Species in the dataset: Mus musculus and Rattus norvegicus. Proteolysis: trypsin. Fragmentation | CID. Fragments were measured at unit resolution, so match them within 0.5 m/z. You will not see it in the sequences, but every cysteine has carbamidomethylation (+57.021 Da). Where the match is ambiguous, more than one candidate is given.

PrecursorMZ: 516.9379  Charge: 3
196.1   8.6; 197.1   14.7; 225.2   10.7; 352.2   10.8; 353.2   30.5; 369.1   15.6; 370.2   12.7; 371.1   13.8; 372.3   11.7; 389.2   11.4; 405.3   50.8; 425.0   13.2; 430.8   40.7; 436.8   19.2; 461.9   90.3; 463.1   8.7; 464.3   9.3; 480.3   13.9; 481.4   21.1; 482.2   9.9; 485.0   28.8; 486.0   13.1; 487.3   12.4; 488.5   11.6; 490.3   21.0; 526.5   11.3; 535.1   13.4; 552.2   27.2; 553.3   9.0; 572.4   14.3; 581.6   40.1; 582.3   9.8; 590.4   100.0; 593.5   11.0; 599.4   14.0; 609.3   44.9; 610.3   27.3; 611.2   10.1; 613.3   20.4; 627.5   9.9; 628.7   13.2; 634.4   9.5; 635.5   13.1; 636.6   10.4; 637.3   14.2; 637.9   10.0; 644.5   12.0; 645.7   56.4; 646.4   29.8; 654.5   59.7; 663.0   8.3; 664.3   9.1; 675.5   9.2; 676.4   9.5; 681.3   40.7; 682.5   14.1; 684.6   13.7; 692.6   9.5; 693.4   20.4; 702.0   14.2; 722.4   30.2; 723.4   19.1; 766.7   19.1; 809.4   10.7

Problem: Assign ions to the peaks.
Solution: y3 389.2 | y4 552.2 | y5 681.3 | y6 809.4 | y6^2+ 405.3 | y7^2+ 461.9 | y8^2+ 526.5 | y9^2+ 590.4 | y10^2+ 654.5 | b2-NH3 225.2 | b3-NH3 353.2 | b5-H2O 609.3 | b11^2+ or y11-H2O^2+ 702.0 | y4 iso1 553.3 | y5 iso1 682.5

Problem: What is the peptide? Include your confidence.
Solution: QLQQELKEYQNK (99%)